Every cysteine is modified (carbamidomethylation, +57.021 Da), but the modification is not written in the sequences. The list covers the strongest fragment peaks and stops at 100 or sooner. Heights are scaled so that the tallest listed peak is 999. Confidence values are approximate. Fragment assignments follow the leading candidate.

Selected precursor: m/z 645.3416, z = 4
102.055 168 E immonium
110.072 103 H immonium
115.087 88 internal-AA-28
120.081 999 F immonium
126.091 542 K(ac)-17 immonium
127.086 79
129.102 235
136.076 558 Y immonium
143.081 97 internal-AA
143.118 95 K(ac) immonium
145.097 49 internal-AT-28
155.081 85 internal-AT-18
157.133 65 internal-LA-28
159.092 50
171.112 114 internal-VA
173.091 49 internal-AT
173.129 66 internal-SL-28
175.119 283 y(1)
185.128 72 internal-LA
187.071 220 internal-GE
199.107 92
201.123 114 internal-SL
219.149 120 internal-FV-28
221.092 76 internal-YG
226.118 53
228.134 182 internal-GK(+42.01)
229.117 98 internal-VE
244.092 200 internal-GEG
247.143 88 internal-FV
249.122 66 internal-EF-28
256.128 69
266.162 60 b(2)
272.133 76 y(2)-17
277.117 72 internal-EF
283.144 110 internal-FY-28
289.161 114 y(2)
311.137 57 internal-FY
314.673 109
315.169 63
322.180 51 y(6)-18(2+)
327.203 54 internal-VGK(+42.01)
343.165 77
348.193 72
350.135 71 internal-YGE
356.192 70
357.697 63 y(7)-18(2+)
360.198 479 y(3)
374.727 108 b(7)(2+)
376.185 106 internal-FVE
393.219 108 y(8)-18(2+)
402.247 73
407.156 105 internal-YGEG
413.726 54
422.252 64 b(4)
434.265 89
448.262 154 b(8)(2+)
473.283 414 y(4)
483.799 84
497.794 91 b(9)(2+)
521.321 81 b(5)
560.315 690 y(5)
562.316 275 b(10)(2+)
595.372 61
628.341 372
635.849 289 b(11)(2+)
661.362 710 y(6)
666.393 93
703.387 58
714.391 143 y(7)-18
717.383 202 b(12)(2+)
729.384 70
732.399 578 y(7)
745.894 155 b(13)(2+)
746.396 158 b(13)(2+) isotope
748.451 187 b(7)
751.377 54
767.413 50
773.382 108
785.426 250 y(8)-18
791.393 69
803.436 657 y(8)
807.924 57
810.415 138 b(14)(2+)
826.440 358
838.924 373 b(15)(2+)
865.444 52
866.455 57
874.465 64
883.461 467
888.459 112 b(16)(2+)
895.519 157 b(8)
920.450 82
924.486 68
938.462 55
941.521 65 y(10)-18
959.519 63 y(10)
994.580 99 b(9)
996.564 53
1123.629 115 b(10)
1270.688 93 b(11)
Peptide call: KHGVVGK(+42.01)FVEFYGEGVAATSLANR
Match probability: 0.99
Competing matches: none
Precursor mass error: +1.3 ppm
Explained intensity: 78%
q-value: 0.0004
Protein match: Aconitate hydratase (sacA, Q7AKF3)
Position in protein: 268-291
Species: Streptomyces coelicolor
Stretches of unproven order: K1-H2, G3-V4, G6-K7

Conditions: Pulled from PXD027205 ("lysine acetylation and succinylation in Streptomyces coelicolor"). The analysed material came from Streptomyces coelicolor. Recorded for this sample: strain: M145; material: mycelium cells; medium: TSB with 50 mM glucose; time: log phase, 2 days. Proteins were proteolysed with trypsin. The peptide ions were fragmented by HCD; the mass spectrometer was Q Exactive HF-X.